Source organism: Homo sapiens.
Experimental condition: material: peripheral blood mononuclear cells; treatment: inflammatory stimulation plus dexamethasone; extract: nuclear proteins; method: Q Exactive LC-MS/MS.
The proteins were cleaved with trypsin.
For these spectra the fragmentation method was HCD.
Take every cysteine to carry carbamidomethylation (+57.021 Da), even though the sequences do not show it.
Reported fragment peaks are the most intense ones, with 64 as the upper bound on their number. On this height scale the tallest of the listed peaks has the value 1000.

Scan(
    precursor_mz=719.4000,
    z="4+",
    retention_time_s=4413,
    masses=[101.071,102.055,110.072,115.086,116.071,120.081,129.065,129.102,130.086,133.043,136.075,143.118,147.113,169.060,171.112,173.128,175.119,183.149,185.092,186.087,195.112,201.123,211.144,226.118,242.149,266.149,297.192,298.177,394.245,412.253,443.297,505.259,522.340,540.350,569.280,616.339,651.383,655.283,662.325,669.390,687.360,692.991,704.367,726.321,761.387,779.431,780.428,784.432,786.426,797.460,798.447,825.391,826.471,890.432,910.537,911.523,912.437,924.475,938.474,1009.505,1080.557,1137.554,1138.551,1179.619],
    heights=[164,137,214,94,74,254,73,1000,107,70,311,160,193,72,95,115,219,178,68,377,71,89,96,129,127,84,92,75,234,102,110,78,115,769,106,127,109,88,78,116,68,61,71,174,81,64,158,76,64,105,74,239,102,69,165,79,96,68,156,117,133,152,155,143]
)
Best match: AVEM(ox)HAAVIAAVKPLSSSSVLQEPPAKK
Chance of being right: 0.99
Modifications: oxidation on M4
Calculated mass: 2873.5685 Da
Mass error: +0.8 ppm
Share of listed intensity explained: 60%
Source protein: Zinc finger CCCH domain-containing protein 11A (ZC3H11A, O75152)
Taxon: Homo sapiens
Measured neutral mass: 2873.571 Da
Matched peaks: 147.113 y1 | 443.297 y4 | 540.350 y5 | 669.390 y6 | 797.460 y7 | 910.537 y8 | 784.432 y15^2+ | 171.112 b2 | 655.283 b6 | 726.321 b7 | 825.391 b8 | 938.474 b9 | 1009.505 b10 | 505.259 b10^2+ | 1080.557 b11 | 1179.619 b12 | 129.102 y1-H2O | 130.086 y1-NH3 | 651.383 y6-H2O | 779.431 y7-H2O | 780.428 y7-NH3 | 662.325 b7-CH4SO | 761.387 b8-CH4SO | 924.475 b19-H2O^2+ | 143.118 a2 | 242.149 internal AAV | 266.149 internal PPA | 297.192 internal PAK | 298.177 internal PLS | 394.245 internal PPAK | 101.071 immonium Q | 102.055 immonium E | 110.072 immonium H